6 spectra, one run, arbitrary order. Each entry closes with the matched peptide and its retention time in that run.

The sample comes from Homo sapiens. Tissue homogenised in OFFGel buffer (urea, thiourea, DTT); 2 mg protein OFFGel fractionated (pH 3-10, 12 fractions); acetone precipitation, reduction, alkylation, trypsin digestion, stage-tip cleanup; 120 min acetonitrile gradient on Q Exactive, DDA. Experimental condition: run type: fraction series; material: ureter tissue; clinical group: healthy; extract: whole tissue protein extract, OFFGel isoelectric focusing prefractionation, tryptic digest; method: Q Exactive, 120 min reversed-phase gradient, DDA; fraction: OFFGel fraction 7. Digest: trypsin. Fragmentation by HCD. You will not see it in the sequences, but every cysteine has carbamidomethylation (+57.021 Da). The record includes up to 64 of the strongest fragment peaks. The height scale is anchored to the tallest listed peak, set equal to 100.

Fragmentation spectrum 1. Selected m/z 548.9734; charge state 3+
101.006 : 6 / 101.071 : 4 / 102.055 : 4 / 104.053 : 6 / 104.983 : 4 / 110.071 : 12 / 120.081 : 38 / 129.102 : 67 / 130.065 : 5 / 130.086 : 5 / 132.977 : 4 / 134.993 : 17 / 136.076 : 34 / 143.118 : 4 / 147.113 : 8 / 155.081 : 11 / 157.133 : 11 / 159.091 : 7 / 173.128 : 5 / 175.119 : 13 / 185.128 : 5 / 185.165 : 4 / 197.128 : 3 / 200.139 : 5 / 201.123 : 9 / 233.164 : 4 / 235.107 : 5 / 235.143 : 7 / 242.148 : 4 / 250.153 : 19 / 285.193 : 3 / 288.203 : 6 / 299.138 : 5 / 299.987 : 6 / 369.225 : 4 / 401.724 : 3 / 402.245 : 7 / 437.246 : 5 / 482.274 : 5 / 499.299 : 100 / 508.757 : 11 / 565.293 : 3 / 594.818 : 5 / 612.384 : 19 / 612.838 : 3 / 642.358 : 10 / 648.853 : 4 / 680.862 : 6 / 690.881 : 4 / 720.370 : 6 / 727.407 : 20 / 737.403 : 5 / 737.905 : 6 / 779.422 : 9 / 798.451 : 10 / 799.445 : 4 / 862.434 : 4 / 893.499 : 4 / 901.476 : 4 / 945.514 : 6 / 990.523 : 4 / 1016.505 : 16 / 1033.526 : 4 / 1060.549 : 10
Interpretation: (carb)-KLTAKDFADIPNLR [high]
Ion assignments: 120.081 is F immonium; 175.119 is y1; 200.139 is internal AK; 250.153 is y4(2+); 285.193 is b2; 288.203 is y2; 402.245 is y3; 482.274 is y4-NH3; 499.299 is y4; 508.757 is b9-NH3(2+); 565.293 is b10-NH3(2+); 594.818 is y10(2+); 612.384 is y5; 680.862 is y12(2+); 727.407 is y6; 737.403 is y13(2+); 737.905 is y13(2+) isotope; 798.451 is y7; 901.476 is b8-NH3; 945.514 is y8; 1016.505 is b9-NH3; 1033.526 is b9; 1060.549 is y9
RT: 54.4 min

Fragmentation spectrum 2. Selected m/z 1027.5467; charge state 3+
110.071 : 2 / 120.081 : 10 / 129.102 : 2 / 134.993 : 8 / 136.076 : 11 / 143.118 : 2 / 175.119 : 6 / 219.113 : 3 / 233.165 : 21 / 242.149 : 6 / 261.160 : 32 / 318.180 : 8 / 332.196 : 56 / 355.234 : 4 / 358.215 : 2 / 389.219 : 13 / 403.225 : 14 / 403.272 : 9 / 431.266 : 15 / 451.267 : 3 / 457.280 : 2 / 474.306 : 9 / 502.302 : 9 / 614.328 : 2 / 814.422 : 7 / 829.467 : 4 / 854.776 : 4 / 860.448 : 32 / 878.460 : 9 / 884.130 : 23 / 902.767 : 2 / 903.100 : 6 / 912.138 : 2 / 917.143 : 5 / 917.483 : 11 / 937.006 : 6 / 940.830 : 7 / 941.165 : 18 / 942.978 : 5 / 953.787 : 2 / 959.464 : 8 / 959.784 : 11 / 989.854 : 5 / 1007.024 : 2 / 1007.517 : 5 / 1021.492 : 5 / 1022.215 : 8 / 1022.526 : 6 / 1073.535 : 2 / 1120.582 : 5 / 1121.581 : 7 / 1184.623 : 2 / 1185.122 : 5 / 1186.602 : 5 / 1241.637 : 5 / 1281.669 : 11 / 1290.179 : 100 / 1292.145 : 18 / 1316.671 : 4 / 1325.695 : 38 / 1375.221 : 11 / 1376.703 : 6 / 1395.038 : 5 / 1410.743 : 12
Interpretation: LFAVAPNQNLKEQGLRDIASTPHELYR [high]
Ion assignments: 110.071 is H immonium; 120.081 is F immonium; 136.076 is Y immonium; 175.119 is y1; 219.113 is internal FA; 233.165 is a2; 242.149 is internal AVA; 261.160 is b2; 318.180 is internal FAV; 332.196 is b3; 389.219 is internal FAVA; 403.272 is a4; 431.266 is b4; 451.267 is y3; 474.306 is a5; 502.302 is b5; 814.422 is y6; 878.460 is y15(2+); 940.830 is y25(3+); 941.165 is y25(3+) isotope; 942.978 is y16(2+); 989.854 is y26(3+); 1007.024 is y17(2+); 1073.535 is y9; 1120.582 is y19(2+); 1184.623 is y20(2+); 1185.122 is y20(2+) isotope; 1241.637 is y21(2+); 1281.669 is y22-NH3(2+); 1290.179 is y22(2+); 1316.671 is y23-H2O(2+); 1325.695 is y23(2+); 1375.221 is y24(2+); 1410.743 is y25(2+)
RT: 54.7 min

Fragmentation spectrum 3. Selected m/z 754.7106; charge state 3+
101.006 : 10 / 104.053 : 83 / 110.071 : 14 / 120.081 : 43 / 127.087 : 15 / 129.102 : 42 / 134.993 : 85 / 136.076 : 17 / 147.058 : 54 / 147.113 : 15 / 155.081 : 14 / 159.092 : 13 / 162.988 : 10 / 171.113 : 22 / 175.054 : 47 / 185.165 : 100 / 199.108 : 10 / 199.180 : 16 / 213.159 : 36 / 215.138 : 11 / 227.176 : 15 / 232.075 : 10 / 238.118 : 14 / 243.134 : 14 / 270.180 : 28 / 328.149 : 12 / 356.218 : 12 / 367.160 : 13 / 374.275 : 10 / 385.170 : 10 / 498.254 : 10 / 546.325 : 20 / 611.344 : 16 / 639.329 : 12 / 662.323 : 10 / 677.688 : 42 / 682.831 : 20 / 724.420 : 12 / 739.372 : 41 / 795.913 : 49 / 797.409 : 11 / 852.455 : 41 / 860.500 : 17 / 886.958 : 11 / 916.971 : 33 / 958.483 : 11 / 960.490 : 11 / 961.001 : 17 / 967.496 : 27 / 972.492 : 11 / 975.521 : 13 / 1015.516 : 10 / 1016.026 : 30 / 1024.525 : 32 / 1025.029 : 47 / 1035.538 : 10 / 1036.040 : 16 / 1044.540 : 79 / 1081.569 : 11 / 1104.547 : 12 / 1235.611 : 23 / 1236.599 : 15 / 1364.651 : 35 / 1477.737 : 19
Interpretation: (carb)-MGPTELLIEMEDWKGDKVK [high]
Ion assignments: 104.053 is M immonium; 127.087 is internal GP-CO; 129.102 is y1-H2O; 147.058 is a1; 147.113 is y1; 155.081 is internal GP; 159.092 is W immonium; 171.113 is internal PT-CO; 175.054 is b1; 199.108 is internal PT; 199.180 is internal LL-CO; 215.138 is internal EL-CO; 227.176 is internal LL; 232.075 is b2; 243.134 is internal EL; 328.149 is internal PTE; 356.218 is internal ELL; 374.275 is y3; 385.170 is internal GPTE; 546.325 is y5; 677.688 is y17(3+); 682.831 is y11(2+); 739.372 is y12(2+); 795.913 is y13(2+); 852.455 is y14(2+); 860.500 is y7; 916.971 is y15(2+); 967.496 is y16(2+); 975.521 is y8; 1016.026 is y17(2+); 1035.538 is y18-H2O(2+); 1036.040 is y18-H2O(2+) isotope; 1044.540 is y18(2+); 1235.611 is y10; 1364.651 is y11; 1477.737 is y12
RT: 76.6 min

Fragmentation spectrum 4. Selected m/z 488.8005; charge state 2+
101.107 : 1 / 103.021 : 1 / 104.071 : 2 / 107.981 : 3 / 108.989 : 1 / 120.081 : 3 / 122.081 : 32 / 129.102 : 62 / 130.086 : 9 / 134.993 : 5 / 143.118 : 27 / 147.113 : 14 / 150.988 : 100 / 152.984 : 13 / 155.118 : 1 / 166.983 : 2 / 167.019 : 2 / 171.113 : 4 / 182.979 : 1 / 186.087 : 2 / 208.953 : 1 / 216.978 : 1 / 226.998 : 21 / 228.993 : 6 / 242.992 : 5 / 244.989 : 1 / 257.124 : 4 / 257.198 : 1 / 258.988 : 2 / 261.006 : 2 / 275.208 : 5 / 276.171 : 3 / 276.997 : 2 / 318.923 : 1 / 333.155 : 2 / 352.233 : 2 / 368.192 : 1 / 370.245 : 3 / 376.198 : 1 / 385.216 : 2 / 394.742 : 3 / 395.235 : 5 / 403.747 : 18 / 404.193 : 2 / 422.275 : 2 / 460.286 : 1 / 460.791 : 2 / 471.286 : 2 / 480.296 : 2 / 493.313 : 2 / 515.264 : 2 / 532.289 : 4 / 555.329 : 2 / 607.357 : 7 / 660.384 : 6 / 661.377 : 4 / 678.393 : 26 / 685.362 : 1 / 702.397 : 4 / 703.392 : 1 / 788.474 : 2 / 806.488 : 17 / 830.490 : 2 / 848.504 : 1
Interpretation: GIKANAFKK [high]
Ion assignments: 101.107 is K immonium; 120.081 is F immonium; 129.102 is y1-H2O; 130.086 is y1-NH3; 143.118 is a2; 147.113 is y1; 171.113 is b2; 257.124 is internal ANA; 257.198 is y2-H2O; 275.208 is y2; 333.155 is internal NAF; 352.233 is b4-H2O; 370.245 is b4; 395.235 is y7-NH3(2+); 403.747 is y7(2+); 404.193 is internal ANAF; 422.275 is y3; 460.286 is y8(2+); 460.791 is y8(2+) isotope; 493.313 is y4; 555.329 is b6; 607.357 is y5; 678.393 is y6; 685.362 is b7-NH3; 702.397 is b7; 806.488 is y7; 830.490 is b8
RT: 8.3 min

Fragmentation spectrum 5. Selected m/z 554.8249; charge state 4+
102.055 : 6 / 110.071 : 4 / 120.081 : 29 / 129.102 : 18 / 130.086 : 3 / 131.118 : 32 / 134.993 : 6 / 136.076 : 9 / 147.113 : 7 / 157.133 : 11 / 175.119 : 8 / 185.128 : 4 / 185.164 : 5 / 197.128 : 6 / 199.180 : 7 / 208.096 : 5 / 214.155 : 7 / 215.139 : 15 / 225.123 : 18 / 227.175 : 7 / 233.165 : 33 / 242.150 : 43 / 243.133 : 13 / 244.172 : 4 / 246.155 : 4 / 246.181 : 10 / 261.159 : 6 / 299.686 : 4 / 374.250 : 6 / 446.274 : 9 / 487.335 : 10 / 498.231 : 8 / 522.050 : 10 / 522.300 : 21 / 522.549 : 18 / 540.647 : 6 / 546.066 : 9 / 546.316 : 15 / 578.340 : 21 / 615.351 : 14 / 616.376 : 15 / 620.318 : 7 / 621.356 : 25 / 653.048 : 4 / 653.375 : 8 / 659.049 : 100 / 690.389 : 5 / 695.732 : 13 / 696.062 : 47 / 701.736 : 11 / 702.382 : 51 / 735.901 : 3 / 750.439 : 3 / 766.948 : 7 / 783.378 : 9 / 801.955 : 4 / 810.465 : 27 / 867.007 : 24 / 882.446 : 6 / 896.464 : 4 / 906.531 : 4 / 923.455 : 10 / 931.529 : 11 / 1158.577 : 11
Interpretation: LQLELSKVREEFKELKAR [high]
Ion assignments: 102.055 is E immonium; 120.081 is F immonium; 175.119 is y1; 214.155 is a2; 215.139 is internal LE-CO; 225.123 is b2-NH3; 242.150 is b2; 243.133 is internal LE; 244.172 is y4(2+); 246.155 is y2; 299.686 is y5-H2O(2+); 374.250 is y3; 446.274 is y7(2+); 487.335 is y4; 540.647 is y13(3+); 578.340 is y14(3+); 616.376 is y5; 621.356 is y15(3+); 659.049 is y16(3+); 701.736 is y17(3+); 766.948 is y12(2+); 801.955 is y13-NH3(2+); 810.465 is y13(2+); 867.007 is y14(2+); 931.529 is y15(2+)
RT: 53.7 min

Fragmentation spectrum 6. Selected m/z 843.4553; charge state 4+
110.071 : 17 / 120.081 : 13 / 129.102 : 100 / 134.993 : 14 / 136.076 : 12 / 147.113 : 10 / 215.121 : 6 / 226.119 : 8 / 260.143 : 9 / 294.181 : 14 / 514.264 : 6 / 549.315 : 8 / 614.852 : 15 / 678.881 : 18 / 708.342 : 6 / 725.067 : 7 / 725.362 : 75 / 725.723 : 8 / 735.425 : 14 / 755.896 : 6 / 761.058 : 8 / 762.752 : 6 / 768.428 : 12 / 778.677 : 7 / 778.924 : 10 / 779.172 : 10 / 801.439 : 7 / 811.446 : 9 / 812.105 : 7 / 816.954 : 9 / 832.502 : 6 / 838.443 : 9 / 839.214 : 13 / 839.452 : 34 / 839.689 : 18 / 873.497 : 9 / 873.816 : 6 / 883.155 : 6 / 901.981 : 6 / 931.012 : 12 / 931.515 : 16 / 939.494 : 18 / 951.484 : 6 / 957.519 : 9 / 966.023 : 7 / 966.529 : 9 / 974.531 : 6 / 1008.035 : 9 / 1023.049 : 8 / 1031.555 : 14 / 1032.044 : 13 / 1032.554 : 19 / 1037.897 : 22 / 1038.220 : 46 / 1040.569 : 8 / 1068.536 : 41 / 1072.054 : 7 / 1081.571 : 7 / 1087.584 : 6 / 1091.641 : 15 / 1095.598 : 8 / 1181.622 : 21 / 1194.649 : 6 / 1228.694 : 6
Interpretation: KMPPRVPTAIHQLYLDSNKIETIPNGYFK [high]
Ion assignments: 110.071 is H immonium; 120.081 is F immonium; 129.102 is y1-H2O; 136.076 is Y immonium; 147.113 is y1; 260.143 is b2; 294.181 is y2; 514.264 is y4; 614.852 is b11(2+); 678.881 is b12(2+); 708.342 is y6-NH3; 725.362 is y6; 735.425 is b13(2+); 755.896 is y13(2+); 768.428 is b20(3+); 811.446 is b21(3+); 816.954 is b14(2+); 838.443 is y7; 873.497 is b15(2+); 931.012 is b16(2+); 931.515 is b16(2+) isotope; 939.494 is y8; 951.484 is y16(2+); 966.023 is b17-NH3(2+); 966.529 is b17-NH3(2+) isotope; 974.531 is b17(2+); 1008.035 is y17(2+); 1031.555 is b18(2+); 1037.897 is y27(3+); 1068.536 is y9; 1072.054 is y18(2+); 1081.571 is y28(3+); 1091.641 is b10; 1095.598 is b19(2+); 1181.622 is y10; 1228.694 is b11
RT: 60.5 min